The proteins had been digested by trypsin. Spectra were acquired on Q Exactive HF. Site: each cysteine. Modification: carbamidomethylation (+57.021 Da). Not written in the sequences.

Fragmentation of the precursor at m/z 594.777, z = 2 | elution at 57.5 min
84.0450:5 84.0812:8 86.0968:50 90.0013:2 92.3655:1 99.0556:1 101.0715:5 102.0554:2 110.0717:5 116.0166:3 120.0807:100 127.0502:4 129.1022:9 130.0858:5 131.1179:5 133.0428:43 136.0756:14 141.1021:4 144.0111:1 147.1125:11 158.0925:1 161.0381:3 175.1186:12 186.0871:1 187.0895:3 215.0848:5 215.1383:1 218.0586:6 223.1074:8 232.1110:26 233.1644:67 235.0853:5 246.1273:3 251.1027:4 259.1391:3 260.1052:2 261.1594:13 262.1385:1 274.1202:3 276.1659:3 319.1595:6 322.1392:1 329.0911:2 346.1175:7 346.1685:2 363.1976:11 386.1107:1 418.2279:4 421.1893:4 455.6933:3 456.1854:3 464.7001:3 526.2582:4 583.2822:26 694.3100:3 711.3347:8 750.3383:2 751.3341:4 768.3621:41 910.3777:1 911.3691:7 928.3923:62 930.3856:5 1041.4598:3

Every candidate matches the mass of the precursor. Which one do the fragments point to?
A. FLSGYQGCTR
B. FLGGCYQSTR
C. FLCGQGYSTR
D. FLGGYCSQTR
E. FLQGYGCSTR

The peptide is FLCGQGYSTR (C).

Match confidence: almost certain
Fragment assignments:
ion	m/z
y1	175.12
y2	276.17
y3	363.20
y4	526.26
y5	583.28
y6	711.33
y7	768.36
y8	928.39
y8++	464.70
b2	261.16
b3	421.19
y1-NH3	158.09
y2-NH3	259.14
y3-NH3	346.17
y6-NH3	694.31
y7-NH3	751.33
y8-H2O	910.38
y8-NH3	911.37
y8-H2O++	455.69
y8-NH3++	456.19
a2	233.16
internal GQ	186.09
internal CG	218.06
internal YS-CO	223.11
internal LC-CO	246.13
internal YS	251.10
internal LC	274.12
internal CGQ	346.12
immonium Q-NH3	84.05
immonium L/I	86.10
immonium Q	101.07
immonium F	120.08
immonium C(cam)	133.04
immonium Y	136.08